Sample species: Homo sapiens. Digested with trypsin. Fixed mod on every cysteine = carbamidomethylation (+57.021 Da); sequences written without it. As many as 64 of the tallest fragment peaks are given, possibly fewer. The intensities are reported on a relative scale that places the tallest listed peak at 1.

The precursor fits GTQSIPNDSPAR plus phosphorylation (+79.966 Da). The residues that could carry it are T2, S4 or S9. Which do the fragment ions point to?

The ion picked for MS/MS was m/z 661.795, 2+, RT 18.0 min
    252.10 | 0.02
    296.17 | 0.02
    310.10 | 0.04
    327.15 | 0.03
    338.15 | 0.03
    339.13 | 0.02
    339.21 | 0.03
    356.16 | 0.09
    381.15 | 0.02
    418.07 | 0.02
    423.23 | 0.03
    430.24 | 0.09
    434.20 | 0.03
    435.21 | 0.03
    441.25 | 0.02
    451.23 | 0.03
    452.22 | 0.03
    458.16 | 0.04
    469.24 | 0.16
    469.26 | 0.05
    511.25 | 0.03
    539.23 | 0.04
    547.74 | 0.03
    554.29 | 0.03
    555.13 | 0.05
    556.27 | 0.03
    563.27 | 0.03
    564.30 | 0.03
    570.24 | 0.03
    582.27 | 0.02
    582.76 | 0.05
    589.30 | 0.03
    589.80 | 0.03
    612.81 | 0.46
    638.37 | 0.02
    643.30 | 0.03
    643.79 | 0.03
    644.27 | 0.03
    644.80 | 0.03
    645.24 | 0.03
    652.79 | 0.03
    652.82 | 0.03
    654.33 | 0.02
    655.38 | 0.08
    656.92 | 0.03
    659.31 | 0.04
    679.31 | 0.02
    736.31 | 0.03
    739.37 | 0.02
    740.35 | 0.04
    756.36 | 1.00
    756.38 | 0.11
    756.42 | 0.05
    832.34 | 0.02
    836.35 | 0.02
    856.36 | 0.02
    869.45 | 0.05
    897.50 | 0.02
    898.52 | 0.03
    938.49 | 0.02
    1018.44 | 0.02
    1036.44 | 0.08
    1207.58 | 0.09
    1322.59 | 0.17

S4 carries the modification: GTQS(+79.97)IPNDSPAR. With the modification on S4 there is a fit to y10++ at 582.76 and y9 at 1036.44; with it on T2 there is not. The assignment to S4 agrees with y4 at 430.24, y7 at 756.36 and y8 at 869.45, while the assignment to S9 does not.

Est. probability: 0.99
Matched peaks: 356.16 = b4-H3PO4; 430.24 = y4; 469.24 = b5-H3PO4; 582.76 = y10++; 612.81 = parent-H3PO4++; 652.79 = parent-H2O++; 659.31 = y6; 756.36 = y7; 869.45 = y8; 1018.44 = y9-H2O; 1036.44 = y9